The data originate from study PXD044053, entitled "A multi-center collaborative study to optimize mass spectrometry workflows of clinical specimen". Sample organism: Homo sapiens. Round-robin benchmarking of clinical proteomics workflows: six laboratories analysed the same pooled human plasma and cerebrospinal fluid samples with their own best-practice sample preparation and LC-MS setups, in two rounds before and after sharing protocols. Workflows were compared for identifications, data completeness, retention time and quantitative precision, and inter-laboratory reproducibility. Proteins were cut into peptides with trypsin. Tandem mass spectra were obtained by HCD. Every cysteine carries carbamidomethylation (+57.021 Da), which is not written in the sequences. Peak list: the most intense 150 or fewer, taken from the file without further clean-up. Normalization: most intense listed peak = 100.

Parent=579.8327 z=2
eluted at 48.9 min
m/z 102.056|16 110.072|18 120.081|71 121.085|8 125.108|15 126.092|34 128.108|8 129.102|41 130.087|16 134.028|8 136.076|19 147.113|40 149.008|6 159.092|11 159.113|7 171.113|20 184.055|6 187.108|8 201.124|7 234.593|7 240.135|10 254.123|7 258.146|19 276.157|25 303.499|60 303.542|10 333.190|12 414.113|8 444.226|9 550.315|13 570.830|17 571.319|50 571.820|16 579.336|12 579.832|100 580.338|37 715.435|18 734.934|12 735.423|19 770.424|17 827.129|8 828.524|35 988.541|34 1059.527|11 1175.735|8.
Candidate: [Acetyl]-KCLVNLIEK
Est. probability: 0.90
Elemental formula: C51H91N13O15S; Calculated mass: 1157.6478 Da; Error: +2.6 ppm; Intensity explained: 55%; Backbone bonds with an ion: 6 of 8; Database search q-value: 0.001; Protein match: Complement factor B (CFB, P00751); Location: 291-299; Species: Homo sapiens; Residues whose order the peaks leave open: V4-L6
What each peak is: 147.11 y1+, 276.16 y2+, 715.44 y6+, 828.52 y7+, 988.54 y8+, 171.11 b1+, 444.23 b3+, 770.42 b6+, 129.10 y1-H2O+, 130.09 y1-NH3+, 258.15 y2-H2O+, 570.83 precursor-H2O++, 571.32 precursor-NH3++, 579.83 precursor++, 102.06 imm. E, 571.82 precursor-NH3++ isotope, 580.34 precursor++ isotope